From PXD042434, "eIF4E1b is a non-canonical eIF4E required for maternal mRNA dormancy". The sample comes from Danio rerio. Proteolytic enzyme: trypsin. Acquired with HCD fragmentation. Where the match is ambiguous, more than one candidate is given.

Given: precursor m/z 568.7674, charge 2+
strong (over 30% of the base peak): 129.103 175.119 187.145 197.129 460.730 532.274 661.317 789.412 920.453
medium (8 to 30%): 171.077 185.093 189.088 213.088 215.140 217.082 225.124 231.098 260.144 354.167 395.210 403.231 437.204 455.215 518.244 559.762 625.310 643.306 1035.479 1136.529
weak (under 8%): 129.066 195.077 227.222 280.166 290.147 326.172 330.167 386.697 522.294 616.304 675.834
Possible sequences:
1. TDMKEELDR	near certain
Mods: none
Cleavages seen: 8 of 8
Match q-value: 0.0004
Organism: Danio rerio
Fragment matches:
m/z 661.317: y5
m/z 789.412: y6
m/z 175.119: y1
m/z 460.730: y7++
m/z 532.274: y4
m/z 920.453: y7
m/z 1136.529: prec
m/z 1035.479: y8
m/z 395.210: y6++
m/z 217.082: b2
m/z 518.244: y8++
m/z 403.231: y3
m/z 643.306: y5-H2O
m/z 260.144: internal MK
m/z 559.762: prec-H2O++
m/z 189.088: a2
m/z 290.147: y2
m/z 386.697: y6-NH3++